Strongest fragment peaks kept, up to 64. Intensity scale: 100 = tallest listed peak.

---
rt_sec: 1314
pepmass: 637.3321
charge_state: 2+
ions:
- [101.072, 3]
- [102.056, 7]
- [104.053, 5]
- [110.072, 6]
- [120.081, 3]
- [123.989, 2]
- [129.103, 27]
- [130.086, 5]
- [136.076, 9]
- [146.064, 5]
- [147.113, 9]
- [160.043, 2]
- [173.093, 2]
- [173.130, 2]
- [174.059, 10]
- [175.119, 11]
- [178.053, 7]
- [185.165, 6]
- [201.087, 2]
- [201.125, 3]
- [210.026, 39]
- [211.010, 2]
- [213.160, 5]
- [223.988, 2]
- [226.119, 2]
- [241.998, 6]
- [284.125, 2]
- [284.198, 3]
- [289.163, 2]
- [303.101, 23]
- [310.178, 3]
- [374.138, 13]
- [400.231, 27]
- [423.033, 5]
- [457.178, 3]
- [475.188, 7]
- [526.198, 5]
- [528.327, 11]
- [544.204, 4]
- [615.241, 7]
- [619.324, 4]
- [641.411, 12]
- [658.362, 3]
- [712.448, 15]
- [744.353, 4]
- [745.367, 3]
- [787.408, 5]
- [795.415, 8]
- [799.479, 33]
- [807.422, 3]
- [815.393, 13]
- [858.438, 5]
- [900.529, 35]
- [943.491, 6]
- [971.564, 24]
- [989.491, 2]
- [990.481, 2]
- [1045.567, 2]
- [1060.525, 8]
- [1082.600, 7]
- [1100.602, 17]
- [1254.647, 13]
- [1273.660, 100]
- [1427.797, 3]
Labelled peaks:
mz,ion
175.119,y1
400.231,y3
528.327,y4
641.411,y5
712.448,y6
799.479,y7
900.529,y8
971.564,y9
1100.602,y10
174.059,b1
303.101,b2
374.138,b3
475.188,b4
1082.600,y10-H2O
457.178,b4-H2O
544.204,b5-H2O
615.241,b6-H2O
146.064,a1
1273.660,prec
173.093,AT internal
201.087,EA internal
226.119,PQ internal
101.072,immonium Q
102.056,immonium E
104.053,immonium M
Hits:
1) [+42.0106]-MEATSALKPQR 99%
Molecular formula: C53H92N16O18S
Backbone bonds with an ion: 9 of 10
Protein: HAD hydrolase, family IA, variant 3 subfamily protein (ACA1_214980, L8GPI3)
Residues: 1-11
Residues whose order the peaks leave open: P9-Q10

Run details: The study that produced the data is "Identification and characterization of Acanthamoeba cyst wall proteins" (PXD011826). Source species: Acanthamoeba castellanii str. Neff. The sample: strain: Neff; material: purified mature cyst walls. Digestion of the proteins employed trypsin.